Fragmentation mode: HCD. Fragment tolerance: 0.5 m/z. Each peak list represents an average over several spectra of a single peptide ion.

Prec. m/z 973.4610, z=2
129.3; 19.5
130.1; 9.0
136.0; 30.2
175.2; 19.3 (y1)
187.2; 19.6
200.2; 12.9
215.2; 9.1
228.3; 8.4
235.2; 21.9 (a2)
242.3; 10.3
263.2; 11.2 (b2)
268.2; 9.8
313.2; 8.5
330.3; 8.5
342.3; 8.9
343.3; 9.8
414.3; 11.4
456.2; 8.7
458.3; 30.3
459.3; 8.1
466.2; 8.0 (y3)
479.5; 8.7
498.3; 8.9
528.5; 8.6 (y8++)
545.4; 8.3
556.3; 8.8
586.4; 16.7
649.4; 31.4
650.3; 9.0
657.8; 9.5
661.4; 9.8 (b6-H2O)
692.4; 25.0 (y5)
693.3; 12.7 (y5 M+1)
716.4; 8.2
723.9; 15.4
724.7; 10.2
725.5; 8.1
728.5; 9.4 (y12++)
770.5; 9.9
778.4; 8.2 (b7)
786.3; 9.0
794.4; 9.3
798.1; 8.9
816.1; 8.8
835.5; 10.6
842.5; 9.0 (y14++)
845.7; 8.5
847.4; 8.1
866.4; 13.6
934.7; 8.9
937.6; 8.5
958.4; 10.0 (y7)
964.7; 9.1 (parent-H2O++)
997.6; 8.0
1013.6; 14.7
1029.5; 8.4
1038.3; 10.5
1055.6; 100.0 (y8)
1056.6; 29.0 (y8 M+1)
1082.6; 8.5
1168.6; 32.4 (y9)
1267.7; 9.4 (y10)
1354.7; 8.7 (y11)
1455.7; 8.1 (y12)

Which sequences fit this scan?
YVLDTSVLPHEPEC[+57.0215]MR
Match confidence: 99%